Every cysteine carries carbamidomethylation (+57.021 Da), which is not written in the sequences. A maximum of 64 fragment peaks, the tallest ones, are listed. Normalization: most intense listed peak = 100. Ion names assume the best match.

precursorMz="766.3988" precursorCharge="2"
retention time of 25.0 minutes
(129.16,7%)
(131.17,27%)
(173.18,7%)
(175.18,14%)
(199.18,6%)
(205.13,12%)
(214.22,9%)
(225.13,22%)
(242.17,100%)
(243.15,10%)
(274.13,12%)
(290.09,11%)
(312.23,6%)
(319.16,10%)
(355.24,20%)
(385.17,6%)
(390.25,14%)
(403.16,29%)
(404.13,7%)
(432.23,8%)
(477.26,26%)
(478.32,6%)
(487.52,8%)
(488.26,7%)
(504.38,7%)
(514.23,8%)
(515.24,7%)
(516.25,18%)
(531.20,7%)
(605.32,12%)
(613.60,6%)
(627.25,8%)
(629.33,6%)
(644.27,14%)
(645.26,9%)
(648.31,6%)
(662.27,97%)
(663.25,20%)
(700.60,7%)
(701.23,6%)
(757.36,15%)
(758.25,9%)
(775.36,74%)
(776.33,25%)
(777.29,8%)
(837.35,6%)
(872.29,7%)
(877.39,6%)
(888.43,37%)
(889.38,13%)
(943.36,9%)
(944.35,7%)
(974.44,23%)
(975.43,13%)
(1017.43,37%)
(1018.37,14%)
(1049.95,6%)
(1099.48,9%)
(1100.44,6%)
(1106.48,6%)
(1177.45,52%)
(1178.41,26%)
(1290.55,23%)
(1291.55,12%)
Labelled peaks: 175.18 = y(1); 214.22 = a(2); 225.13 = b(2)-NH3; 242.17 = b(2); 355.24 = b(3); 390.25 = y(3); 477.26 = y(4); 478.32 = y(4) isotope; 515.24 = b(4); 605.32 = y(5); 627.25 = b(5)-NH3; 644.27 = b(5); 662.27 = y(6); 663.25 = y(6) isotope; 775.36 = y(7); 776.33 = y(7) isotope; 888.43 = y(8); 889.38 = y(8) isotope; 1017.43 = y(9); 1018.37 = y(9) isotope; 1177.45 = y(10); 1178.41 = y(10) isotope; 1290.55 = y(11); 1291.55 = y(11) isotope
Best match: LQICEILGQSSQR
Confidence: confident, 99%
Other candidates: none
Matched intensity: 64%; Bond coverage: 10 of 12; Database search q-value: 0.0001; Neutral mass: 1530.783 Da; Stretches of unproven order: L1-Q2, S11-Q12

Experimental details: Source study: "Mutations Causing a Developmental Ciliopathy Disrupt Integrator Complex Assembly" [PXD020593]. Species listed for the study: Drosophila melanogaster and Homo sapiens. The study identifies INTS13 germline variants in families with an oral-facial-digital ciliopathy and tests how they affect Integrator complex assembly. These runs are affinity pull-downs from nuclear extracts of S2 cells expressing tagged wild-type INTS13, the two patient-derived INTS13 variants, or INTS15, compared with control pull-downs, to identify co-purifying Integrator subunits. Conditions of this sample: strain: S2. Digestion enzyme: trypsin. Data acquired on Orbitrap Fusion. Fragment m/z values are accurate only to about 0.5.